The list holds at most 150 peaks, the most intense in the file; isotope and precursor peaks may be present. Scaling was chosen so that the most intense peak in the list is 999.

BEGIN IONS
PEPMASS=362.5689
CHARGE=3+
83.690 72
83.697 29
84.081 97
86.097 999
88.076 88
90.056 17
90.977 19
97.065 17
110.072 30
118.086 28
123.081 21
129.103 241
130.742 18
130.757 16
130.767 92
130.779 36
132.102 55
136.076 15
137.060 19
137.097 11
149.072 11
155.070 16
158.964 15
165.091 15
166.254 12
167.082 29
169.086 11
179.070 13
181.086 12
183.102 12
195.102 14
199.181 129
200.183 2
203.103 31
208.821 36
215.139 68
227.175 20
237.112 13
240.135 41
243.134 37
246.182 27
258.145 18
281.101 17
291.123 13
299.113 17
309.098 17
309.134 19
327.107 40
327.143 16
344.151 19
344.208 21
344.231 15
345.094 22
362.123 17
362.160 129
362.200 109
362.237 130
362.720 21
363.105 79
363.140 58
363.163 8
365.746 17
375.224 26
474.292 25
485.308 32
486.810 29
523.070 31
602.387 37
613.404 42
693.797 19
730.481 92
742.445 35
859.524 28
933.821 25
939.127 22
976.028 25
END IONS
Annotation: 86.097 = imm. L/I; 199.181 = a2; 84.081 = imm. K-NH3; 730.481 = y6; 215.139 = internal-LE-CO; 240.135 = internal-EK-H2O; 602.387 = y5; 243.134 = internal-LE; 485.308 = internal-EKKV; 486.810 = y8 2+; 118.086 = y1; 859.524 = y7; 246.182 = y2; 375.224 = y3; 474.292 = y4; 227.175 = b2; 258.145 = internal-EK; 365.746 = y6 2+; 200.183 = a2 M+1
ID: ILEKKVEKV
Posterior probability: 99%
Calculated mass: 1084.6856 Da
Mass error: -0.7 ppm
Cleavages seen: 8 of 8
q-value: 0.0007
Protein: Heat shock protein HSP 90-alpha (HSP90AA1, P07900)
Location: 578-586

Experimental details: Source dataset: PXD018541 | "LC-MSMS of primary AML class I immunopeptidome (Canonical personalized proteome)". The specimen is from Homo sapiens. About 98 million thawed leukemic blasts were snap-frozen. MHC class I peptides were immunopurified and analysed by label-free LC-MS/MS on a Q Exactive HF, mostly in two technical replicates per sample. Sample conditions: material: leukemic blasts; clinical group: acute myeloid leukemia; extract: MHC class I peptides. Proteolytic digestion was not part of the sample preparation. What were the spectra measured on? Q Exactive HF.